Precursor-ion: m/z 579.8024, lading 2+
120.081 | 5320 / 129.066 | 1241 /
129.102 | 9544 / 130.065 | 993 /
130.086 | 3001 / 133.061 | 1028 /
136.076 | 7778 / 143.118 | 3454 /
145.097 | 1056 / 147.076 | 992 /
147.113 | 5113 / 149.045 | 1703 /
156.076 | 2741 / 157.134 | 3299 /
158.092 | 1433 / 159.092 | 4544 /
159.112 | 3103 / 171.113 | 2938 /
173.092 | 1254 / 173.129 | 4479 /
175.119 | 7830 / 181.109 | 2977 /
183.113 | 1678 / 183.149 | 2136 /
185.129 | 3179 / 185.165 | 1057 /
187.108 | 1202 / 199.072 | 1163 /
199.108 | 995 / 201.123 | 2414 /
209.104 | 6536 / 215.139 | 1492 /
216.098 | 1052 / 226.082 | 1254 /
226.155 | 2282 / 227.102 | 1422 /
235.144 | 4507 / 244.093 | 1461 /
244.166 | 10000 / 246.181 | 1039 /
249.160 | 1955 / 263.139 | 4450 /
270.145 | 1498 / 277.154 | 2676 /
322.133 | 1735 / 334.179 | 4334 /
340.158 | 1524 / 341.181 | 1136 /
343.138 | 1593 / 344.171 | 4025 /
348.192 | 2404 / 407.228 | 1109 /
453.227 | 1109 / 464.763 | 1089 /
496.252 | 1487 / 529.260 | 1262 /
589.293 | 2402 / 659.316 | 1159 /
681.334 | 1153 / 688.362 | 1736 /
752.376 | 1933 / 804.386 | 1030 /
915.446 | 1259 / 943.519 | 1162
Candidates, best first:
1. HAMIVEAYPK (prob. 99%)
Modified residues: none; Elemental formula: C53H83N13O14S; Monoisotopic mass: 1157.5903 Da; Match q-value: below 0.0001; Source protein: Trifunctional enzyme subunit beta, mitochondrial (Hadhb, Q99JY0); Residues: 466-475; Neutral mass: 1157.590 Da; Order taken from the database: H1-A2, M3-I4, V5-E6
Fragment ions:
120.081 | 5320 n/a / 129.066 | 1241 n/a /
129.102 | 9544 y1-H2O / 130.065 | 993 n/a /
130.086 | 3001 y1-NH3 / 133.061 | 1028 n/a /
136.076 | 7778 immonium Y / 143.118 | 3454 n/a /
145.097 | 1056 n/a / 147.076 | 992 n/a /
147.113 | 5113 y1 / 149.045 | 1703 n/a /
156.076 | 2741 n/a / 157.134 | 3299 n/a /
158.092 | 1433 n/a / 159.092 | 4544 n/a /
159.112 | 3103 n/a / 171.113 | 2938 n/a /
173.092 | 1254 n/a / 173.129 | 4479 n/a /
175.119 | 7830 n/a / 181.109 | 2977 a2 /
183.113 | 1678 n/a / 183.149 | 2136 n/a /
185.129 | 3179 n/a / 185.165 | 1057 n/a /
187.108 | 1202 n/a / 199.072 | 1163 n/a /
199.108 | 995 n/a / 201.123 | 2414 n/a /
209.104 | 6536 b2 / 215.139 | 1492 n/a /
216.098 | 1052 n/a / 226.082 | 1254 n/a /
226.155 | 2282 y2-H2O / 227.102 | 1422 n/a /
235.144 | 4507 n/a / 244.093 | 1461 n/a /
244.166 | 10000 y2 / 246.181 | 1039 n/a /
249.160 | 1955 n/a / 263.139 | 4450 n/a /
270.145 | 1498 n/a / 277.154 | 2676 n/a /
322.133 | 1735 b3-H2O / 334.179 | 4334 n/a /
340.158 | 1524 n/a / 341.181 | 1136 n/a /
343.138 | 1593 n/a / 344.171 | 4025 n/a /
348.192 | 2404 n/a / 407.228 | 1109 y3 /
453.227 | 1109 b4 / 464.763 | 1089 n/a /
496.252 | 1487 n/a / 529.260 | 1262 n/a /
589.293 | 2402 y5-H2O / 659.316 | 1159 n/a /
681.334 | 1153 b6 / 688.362 | 1736 y6-H2O /
752.376 | 1933 b7 / 804.386 | 1030 n/a /
915.446 | 1259 b8 / 943.519 | 1162 n/a

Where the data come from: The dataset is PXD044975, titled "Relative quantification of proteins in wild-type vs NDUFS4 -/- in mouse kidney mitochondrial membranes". Taxon: Mus musculus. Recorded for this sample: material: kidney mitochondrial membranes; genotype: wild type; health: healthy; time: age 4-5 weeks. The proteins were cleaved with trypsin. Spectra were acquired by HCD fragmentation; the instrument was Q Exactive HF.